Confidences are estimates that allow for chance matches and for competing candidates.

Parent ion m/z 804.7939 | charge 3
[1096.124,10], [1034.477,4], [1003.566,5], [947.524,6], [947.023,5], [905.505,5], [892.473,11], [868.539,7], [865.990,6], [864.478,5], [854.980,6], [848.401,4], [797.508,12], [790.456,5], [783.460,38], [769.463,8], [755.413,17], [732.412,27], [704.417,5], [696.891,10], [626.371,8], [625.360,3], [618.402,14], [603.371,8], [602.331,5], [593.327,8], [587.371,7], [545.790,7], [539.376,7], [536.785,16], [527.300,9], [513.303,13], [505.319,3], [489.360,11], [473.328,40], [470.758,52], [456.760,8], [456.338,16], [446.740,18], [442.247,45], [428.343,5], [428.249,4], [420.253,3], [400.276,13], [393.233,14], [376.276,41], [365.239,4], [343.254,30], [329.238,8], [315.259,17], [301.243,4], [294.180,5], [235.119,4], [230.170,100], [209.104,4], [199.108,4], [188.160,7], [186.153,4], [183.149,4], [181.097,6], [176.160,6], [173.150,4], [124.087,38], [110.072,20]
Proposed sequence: (tmt)-LLM(ox)TEVAW(diox)TK(tmt)DELK(tmt)
P(correct): 85%
Modifications: a TMT 6/10/11-plex tag on the N-terminus, oxidation on M3, dioxidation on W8, a TMT 6/10/11-plex tag on K10 and a TMT 6/10/11-plex tag on K14
Theoretical neutral mass: 2411.3590 Da
Precursor mass error: +0.3 ppm
Share of listed intensity explained: 45%
Bond coverage: 9 of 13
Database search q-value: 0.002
Taxon: Mus musculus
Peak labels: intact tag (230.17) | a1 (315.26) | b1 (343.25) | y1 (376.28) | a2 (428.34) | b2 (456.34) | y2 (489.36) | b3-CH4SO (539.38) | y6-H2O++ (587.37) | int. K(tmt)DE (602.33) | b3 (603.37) | y3 (618.40) | y7-NH3++ (696.89) | b4 (704.42) | y8-NH3++ (732.41) | b5-CH4SO (769.46) | parent-CH4SO+++ (783.46) | y9++ (790.46) | y10++ (854.98) | b6-CH4SO (868.54) | y11++ (905.51) | b7 (1003.57)

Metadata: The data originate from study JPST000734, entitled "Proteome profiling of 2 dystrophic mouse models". Derived from Mus musculus. Experimental condition: strain: C57BL/6 background; material: tibialis anterior muscle; health: mixed: healthy and Duchenne muscular dystrophy models; multiplexed genotypes: wild type, mdx, mdx52 (3 mice each); fraction: IEF fraction 65. Proteolysis was carried out with trypsin. MS/MS on Q Exactive, fragmentation by HCD.